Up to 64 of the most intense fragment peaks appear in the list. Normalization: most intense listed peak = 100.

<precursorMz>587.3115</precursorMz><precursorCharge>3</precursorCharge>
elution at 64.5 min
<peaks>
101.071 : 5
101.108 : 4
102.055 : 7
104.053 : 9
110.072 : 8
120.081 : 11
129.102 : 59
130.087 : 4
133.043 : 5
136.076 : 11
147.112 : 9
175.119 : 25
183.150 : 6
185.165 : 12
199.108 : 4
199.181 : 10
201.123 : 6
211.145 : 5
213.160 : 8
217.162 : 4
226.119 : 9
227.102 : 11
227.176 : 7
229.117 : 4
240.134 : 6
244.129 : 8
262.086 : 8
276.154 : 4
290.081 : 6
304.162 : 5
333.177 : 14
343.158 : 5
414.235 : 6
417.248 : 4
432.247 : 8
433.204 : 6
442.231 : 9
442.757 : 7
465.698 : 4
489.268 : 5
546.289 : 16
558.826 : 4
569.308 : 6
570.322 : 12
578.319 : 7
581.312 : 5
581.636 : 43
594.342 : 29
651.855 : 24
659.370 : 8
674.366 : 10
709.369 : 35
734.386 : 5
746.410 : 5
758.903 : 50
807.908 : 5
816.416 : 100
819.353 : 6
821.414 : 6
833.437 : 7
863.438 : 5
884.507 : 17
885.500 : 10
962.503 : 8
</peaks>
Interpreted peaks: 175.119 [y1], 304.162 [y2], 417.248 [y3], 546.289 [y4], 659.370 [y5], 558.826 [y9++], 594.342 [y10++], 651.855 [y11++], 709.369 [y12++], 758.903 [y13++], 816.416 [y14++], 244.129 [b2], 442.757 [y7-H2O++], 807.908 [y14-NH3++], 226.119 [b2-H2O], 227.102 [b2-NH3], 101.108 [a1], 581.312 [prec-H2O+++], 581.636 [prec-NH3+++], 201.123 [internal LS], 102.055 [immonium E]
Suggested sequence: KDVDDATLSRLELER
P(correct): 99%
Also possible: none close
Mods: none | Explained intensity: 52% | Cleavages seen: 11 of 14 | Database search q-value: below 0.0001 | Protein: Peripherin (Prph, P15331) | Residues: 206-220 | Protein's organism: Mus musculus | Order not shown by the fragments: T7-R10

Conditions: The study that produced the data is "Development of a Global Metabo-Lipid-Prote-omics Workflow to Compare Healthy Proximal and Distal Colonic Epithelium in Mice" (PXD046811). organism=Mus musculus. Sample details: genotype: wild type; health: healthy. Protease used: trypsin. The fragmentation method was HCD, and the measurements were made on Q Exactive HF-X.